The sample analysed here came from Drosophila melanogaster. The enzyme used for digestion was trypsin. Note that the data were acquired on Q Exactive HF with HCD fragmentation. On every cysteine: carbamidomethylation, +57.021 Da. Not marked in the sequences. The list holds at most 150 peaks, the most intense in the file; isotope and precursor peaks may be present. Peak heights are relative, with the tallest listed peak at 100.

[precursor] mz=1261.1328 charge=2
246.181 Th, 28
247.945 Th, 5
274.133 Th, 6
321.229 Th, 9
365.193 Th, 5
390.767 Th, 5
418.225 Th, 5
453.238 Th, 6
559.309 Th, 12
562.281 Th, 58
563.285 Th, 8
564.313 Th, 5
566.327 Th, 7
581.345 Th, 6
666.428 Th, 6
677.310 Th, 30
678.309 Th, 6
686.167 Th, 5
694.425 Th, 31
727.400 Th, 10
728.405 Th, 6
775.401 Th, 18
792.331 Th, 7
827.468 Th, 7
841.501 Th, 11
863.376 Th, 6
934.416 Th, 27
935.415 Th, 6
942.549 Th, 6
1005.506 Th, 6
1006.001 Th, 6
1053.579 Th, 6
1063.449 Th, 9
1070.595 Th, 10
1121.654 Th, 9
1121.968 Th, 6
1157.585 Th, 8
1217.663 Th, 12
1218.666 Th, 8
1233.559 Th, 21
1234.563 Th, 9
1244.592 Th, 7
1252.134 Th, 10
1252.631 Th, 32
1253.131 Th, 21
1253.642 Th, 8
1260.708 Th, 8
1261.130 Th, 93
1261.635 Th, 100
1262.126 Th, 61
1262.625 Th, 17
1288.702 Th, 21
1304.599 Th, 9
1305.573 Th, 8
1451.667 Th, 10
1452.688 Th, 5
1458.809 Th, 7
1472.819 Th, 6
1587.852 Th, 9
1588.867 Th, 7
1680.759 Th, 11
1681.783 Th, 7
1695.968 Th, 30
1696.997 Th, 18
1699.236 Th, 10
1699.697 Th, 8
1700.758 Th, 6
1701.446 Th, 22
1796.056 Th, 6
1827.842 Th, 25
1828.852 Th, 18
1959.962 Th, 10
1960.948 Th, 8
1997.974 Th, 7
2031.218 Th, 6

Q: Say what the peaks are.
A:
  246.181 y2
  321.229 b3-H2O
  418.225 y4
  562.281 y6
  563.285 y6 13C
  564.313 b5-NH3
  566.327 PLNQI internal
  581.345 b5
  666.428 a6
  677.310 y7
  678.309 y7 13C
  694.425 b6
  792.331 y8
  841.501 b7
  863.376 y9
  934.416 y10
  935.415 y10 13C
  942.549 b8
  1053.579 b9-NH3
  1063.449 y11
  1070.595 b9
  1217.663 b10
  1218.666 b10 13C
  1233.559 y13
  1234.563 y13 13C
  1252.134 parent-H2O++
  1252.631 parent-NH3++
  1253.131 parent-NH3++ 13C
  1253.642 parent-NH3++ 13C2
  1260.708 a11
  1261.130 parent++
  1261.635 parent++ 13C
  1262.126 parent++ 13C2
  1262.625 parent++ 13C3
  1288.702 b11
  1304.599 y14
  1451.667 y15
  1458.809 b13
  1587.852 b14
  1588.867 b14 13C
  1680.759 y17
  1827.842 y18
  1828.852 y18 13C
  1959.962 b18

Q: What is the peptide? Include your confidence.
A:
1. KPLNQIFTQFAGLEAADDGSGDVK [confident, 99%]